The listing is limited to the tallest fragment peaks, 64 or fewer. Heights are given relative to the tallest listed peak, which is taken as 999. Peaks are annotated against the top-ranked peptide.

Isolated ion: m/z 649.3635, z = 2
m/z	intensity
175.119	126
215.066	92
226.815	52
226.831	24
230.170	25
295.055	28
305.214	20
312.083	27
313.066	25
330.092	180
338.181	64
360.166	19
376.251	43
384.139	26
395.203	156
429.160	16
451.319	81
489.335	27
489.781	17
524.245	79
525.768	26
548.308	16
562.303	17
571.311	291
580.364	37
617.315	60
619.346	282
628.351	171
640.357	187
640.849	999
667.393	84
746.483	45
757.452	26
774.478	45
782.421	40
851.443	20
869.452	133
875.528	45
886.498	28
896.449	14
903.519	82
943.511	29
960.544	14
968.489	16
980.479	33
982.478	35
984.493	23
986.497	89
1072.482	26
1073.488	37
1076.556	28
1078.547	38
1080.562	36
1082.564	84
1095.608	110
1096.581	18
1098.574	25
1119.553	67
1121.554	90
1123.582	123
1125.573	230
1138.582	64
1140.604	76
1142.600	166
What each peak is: 175.119 y1 | 338.181 y2 | 395.203 y3 | 524.245 y4 | 376.251 b1 | 489.335 b2 | 774.478 b4 | 903.519 b5 | 960.544 b6 | 562.303 b7²⁺ | 757.452 b4-NH3 | 886.498 b5-NH3 | 943.511 b6-NH3 | 746.483 a4 | 875.528 a5 | 640.357 precursor-H2O²⁺ | 640.849 precursor-NH3²⁺ | 305.214 cleaved tag
Proposed peptide: [TMTpro]-ALREEGYR (0.99)
Calculated monoisotopic mass: 1296.7111 Da
Error: +1.0 ppm
Intensity explained: 39%
Bonds covered: 6 of 7
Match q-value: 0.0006
Precursor neutral mass: 1296.712 Da
Order taken from the database: R3-E4

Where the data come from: Protease: trypsin. The data come from Orbitrap Fusion Lumos.